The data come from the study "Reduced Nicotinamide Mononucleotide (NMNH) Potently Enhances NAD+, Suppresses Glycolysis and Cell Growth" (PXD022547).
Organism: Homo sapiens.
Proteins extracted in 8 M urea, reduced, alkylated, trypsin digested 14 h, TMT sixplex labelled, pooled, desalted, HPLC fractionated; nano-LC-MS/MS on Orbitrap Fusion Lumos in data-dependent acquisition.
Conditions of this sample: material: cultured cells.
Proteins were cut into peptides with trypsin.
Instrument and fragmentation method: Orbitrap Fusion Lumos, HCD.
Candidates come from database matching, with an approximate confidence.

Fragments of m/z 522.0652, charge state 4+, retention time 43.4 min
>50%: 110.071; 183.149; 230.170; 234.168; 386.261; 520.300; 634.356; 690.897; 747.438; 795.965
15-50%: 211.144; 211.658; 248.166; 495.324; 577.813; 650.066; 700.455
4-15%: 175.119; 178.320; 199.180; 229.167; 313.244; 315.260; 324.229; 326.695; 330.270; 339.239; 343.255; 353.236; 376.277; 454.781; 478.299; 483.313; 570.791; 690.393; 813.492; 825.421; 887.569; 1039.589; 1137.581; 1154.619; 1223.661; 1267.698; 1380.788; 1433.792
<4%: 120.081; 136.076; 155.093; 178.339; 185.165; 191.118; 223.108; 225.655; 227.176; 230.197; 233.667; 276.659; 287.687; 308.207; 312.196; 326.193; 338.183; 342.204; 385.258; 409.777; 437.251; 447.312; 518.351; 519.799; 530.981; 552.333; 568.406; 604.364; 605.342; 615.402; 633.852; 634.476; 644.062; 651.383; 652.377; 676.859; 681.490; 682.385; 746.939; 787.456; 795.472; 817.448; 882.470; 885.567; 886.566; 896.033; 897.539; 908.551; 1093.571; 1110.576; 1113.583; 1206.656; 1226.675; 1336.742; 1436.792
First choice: HK[TMT6plex]PLLIDMNK[TMT6plex]VYR (99%)
Modifications: a TMT 6/10/11-plex tag on K2 and a TMT 6/10/11-plex tag on K10; Theoretical neutral mass: 2084.2334 Da; Mass error: -0.8 ppm; Matched intensity: 63%; Bonds covered: 11 of 12; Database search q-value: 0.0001; Protein match: Plectin (PLEC, Q15149); Protein positions: 337-349; Precursor neutral mass: 2084.232 Da; Stretches of unproven order: N9-K10
Labelled peaks:
imm(H): 110.07
imm(Y): 136.08
y1: 175.12
int. PL-CO: 183.15
int. LL-CO: 199.18
int. PL: 211.14
int. LL: 227.18
whole tag: 230.17
b2^2: 248.17
b3-H2O^2: 287.69
int. PLL: 324.23
y2: 338.18
int. LID: 342.20
b4^2: 353.24
b5^2: 409.78
y3: 437.25
y5^2: 454.78
b2-NH3: 478.30
b2: 495.32
y6^2: 520.30
y11^3: 530.98
int. K[TMT6plex]PL: 568.41
y7^2: 577.81
y8^2: 634.36
y12^3: 650.07
int. K[TMT6plex]PLL: 681.49
y9-NH3^2: 682.39
y9^2: 690.90
y10^2: 747.44
y11-NH3^2: 787.46
y11^2: 795.97
y5: 908.55
y6: 1039.59
y7: 1154.62
y8: 1267.70
y9: 1380.79